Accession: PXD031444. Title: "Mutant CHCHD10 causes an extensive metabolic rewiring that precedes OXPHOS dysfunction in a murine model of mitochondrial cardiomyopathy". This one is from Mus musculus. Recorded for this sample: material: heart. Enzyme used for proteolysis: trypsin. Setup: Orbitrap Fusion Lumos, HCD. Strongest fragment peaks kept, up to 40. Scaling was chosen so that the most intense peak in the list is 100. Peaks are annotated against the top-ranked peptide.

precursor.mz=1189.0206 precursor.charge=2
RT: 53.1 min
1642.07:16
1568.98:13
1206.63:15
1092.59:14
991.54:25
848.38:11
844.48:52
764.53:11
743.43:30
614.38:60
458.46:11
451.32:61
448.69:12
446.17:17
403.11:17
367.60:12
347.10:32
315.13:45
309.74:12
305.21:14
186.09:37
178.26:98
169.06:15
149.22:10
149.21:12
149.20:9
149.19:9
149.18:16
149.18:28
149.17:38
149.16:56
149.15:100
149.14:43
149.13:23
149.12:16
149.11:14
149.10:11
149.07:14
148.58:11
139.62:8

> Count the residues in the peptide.
17 residues long.

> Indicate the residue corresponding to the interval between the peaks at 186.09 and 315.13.
Gap 129.04: glutamate (E), residue mass 129.04.

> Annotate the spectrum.
451.32,y1 +K[+304.2071]
614.38,y2 +Y
743.43,y3 +E
844.48,y4 +T
991.54,y5 +F
1092.59,y6 +T
1206.63,y7 +N
186.09,b2 +GQ
315.13,b3 +E
446.17,b4 +M
169.06,b2-17
347.10,int C[+57.0215]AD
305.21,whole tag

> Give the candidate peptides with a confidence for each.
  GQEMC[+57.0215]ADYSENTFTEYK[+304.2071], probability 99%